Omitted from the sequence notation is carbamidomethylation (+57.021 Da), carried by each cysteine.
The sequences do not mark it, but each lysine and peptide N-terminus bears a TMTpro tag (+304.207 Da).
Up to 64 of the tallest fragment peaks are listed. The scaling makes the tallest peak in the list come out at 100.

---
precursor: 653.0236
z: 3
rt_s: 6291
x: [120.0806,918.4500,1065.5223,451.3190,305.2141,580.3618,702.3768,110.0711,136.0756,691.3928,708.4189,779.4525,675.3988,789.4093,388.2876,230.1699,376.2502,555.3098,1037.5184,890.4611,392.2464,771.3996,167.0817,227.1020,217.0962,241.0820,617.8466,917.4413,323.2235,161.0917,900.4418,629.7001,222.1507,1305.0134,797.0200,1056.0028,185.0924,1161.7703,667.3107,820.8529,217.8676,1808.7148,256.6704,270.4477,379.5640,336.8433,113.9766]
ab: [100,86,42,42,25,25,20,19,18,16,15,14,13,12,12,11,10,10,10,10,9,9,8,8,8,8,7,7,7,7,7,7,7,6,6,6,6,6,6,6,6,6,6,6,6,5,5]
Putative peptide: SYFSEFLAQEK
Estimated confidence: 0.99
Modifications: only the fixed ones
Calculated monoisotopic mass: 1956.0490 Da
Precursor mass error: -0.0 ppm
Bond coverage: 10 of 10
Source protein: Synaptic vesicle glycoprotein 2A (Sv2a, Q02563)
Peptide ends: one end was not made by the enzyme
Order not shown by the fragments: none
Peaks accounted for:
imm(F) 120.0806
imm(Y) 136.0756
tag ion 305.2141
b1+ 392.2464
y1+ 451.3190
b2+ 555.3098
y2+ 580.3618
y3-NH3+ 691.3928
b3+ 702.3768
y3+ 708.4189
b4-H2O+ 771.3996
y4+ 779.4525
b4+ 789.4093
a5+ 890.4611
b5-H2O+ 900.4418
b5+ 918.4500
a6+ 1037.5184
b6+ 1065.5223

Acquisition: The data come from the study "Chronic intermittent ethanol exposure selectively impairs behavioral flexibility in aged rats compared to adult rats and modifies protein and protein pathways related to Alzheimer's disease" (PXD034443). The sample was prepared from Rattus norvegicus. Sample details: material: hippocampus; time: aged (70 weeks old at start); extract: phosphopeptide enrichment; tmt mix: ethanol gavage and water gavage rats; fraction: 11. The protease here was trypsin. What were the spectra measured on? Q Exactive HF.